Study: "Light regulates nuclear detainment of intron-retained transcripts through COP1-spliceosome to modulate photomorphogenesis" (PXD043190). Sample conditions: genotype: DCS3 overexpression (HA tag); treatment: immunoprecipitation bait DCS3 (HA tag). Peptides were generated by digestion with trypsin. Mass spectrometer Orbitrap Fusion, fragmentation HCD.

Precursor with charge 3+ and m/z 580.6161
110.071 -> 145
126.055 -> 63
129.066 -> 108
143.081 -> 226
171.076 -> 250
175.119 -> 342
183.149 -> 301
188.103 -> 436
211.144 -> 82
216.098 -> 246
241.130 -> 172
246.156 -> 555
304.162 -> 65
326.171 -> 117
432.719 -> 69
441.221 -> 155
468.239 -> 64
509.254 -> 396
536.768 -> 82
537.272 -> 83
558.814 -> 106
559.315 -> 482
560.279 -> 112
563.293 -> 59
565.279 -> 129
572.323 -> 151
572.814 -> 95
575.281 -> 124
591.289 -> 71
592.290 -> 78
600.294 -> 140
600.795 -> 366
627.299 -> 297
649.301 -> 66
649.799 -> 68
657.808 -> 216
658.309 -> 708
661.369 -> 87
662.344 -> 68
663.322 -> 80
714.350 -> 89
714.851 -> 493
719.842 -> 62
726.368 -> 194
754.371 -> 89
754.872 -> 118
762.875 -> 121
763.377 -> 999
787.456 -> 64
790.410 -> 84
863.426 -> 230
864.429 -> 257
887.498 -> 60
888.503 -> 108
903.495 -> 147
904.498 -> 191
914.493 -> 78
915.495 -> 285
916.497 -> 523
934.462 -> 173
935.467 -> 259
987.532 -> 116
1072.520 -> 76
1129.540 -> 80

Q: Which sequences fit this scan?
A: NTPLDAGHAHVWHER (99%)

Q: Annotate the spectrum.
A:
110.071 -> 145 [imm(H)]
126.055 -> 63 [none]
129.066 -> 108 [none]
143.081 -> 226 [none]
171.076 -> 250 [none]
175.119 -> 342 [y1+]
183.149 -> 301 [none]
188.103 -> 436 [a2+]
211.144 -> 82 [none]
216.098 -> 246 [b2+]
241.130 -> 172 [none]
246.156 -> 555 [none]
304.162 -> 65 [y2+]
326.171 -> 117 [int(PLD)]
432.719 -> 69 [none]
441.221 -> 155 [y3+]
468.239 -> 64 [none]
509.254 -> 396 [none]
536.768 -> 82 [none]
537.272 -> 83 [none]
558.814 -> 106 [none]
559.315 -> 482 [none]
560.279 -> 112 [none]
563.293 -> 59 [none]
565.279 -> 129 [none]
572.323 -> 151 [none]
572.814 -> 95 [none]
575.281 -> 124 [none]
591.289 -> 71 [y10-H2O++]
592.290 -> 78 [none]
600.294 -> 140 [y10++]
600.795 -> 366 [none]
627.299 -> 297 [y4+]
649.301 -> 66 [y11-NH3++]
649.799 -> 68 [y11-NH3++ M+1]
657.808 -> 216 [y11++]
658.309 -> 708 [none]
661.369 -> 87 [none]
662.344 -> 68 [none]
663.322 -> 80 [none]
714.350 -> 89 [y12++]
714.851 -> 493 [none]
719.842 -> 62 [none]
726.368 -> 194 [y5+]
754.371 -> 89 [none]
754.872 -> 118 [none]
762.875 -> 121 [y13++]
763.377 -> 999 [none]
787.456 -> 64 [none]
790.410 -> 84 [none]
863.426 -> 230 [y6+]
864.429 -> 257 [none]
887.498 -> 60 [none]
888.503 -> 108 [none]
903.495 -> 147 [none]
904.498 -> 191 [none]
914.493 -> 78 [none]
915.495 -> 285 [none]
916.497 -> 523 [none]
934.462 -> 173 [y7+]
935.467 -> 259 [none]
987.532 -> 116 [none]
1072.520 -> 76 [none]
1129.540 -> 80 [none]

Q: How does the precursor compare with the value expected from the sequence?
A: m/z (calc) = 580.6169; error = -1.3 ppm.

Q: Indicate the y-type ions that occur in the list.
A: y1, y2, y3, y4, y5, y6, y7, y10, y11, y12 and y13.

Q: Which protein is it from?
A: Protein LIKE EARLY STARVATION, chloroplastic (LESV, Q5EAH9), residues 440 to 454; the same sequence is also encoded elsewhere (other genes: 3).